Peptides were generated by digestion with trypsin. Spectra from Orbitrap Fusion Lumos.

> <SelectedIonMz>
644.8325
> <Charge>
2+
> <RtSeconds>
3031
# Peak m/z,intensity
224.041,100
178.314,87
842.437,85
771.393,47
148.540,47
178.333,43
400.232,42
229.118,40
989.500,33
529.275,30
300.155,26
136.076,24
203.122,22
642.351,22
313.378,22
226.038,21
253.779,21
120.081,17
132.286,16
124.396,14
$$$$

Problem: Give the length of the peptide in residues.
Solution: Number of residues: 11.

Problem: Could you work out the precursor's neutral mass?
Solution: In daltons, 1287.650, from (m/z − 1.00728) × 2.

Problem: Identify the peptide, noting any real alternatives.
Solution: LDAFAELEPQR - 0.99

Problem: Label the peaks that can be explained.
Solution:
Imm-F	120.081
b2	229.118
b3	300.155
y3	400.232
y4	529.275
y5	642.351
y6	771.393
y7	842.437
y8	989.500

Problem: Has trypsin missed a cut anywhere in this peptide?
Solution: Missed sites: 0.

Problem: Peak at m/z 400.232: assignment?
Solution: The peak at m/z 400.232 is assigned to y3, which represents the last 3 residues (PQR), charge 1+.